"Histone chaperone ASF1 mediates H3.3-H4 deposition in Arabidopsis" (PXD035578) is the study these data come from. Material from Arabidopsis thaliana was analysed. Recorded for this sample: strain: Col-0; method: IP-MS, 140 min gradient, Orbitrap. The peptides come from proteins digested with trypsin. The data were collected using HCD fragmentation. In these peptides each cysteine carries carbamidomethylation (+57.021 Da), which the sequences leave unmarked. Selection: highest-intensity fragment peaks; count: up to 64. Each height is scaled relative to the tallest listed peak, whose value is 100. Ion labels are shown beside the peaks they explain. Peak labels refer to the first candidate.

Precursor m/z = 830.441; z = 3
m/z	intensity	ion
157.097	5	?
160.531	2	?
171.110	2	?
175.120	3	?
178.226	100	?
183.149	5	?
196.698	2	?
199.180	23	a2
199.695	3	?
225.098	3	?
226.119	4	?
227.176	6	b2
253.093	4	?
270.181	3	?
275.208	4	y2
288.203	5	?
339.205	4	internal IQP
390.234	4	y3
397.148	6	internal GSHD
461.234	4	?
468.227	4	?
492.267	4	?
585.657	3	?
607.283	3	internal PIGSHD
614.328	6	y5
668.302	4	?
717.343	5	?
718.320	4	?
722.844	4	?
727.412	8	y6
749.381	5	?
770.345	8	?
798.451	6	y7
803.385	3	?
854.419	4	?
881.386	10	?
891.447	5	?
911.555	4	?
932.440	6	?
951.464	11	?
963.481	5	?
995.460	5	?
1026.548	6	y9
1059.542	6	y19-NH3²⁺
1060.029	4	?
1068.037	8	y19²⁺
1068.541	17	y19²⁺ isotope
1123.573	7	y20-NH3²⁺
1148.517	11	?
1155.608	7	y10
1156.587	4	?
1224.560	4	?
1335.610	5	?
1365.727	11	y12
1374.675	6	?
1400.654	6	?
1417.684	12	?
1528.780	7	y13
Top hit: IIQPIGSHDYPIEDLALSHDKK, very high, 99%
Mods: none
Molecular formula: C112H177N29O35
Calculated mass: 2488.2962 Da
Matched intensity: 32%
Cleavages seen: 11 of 21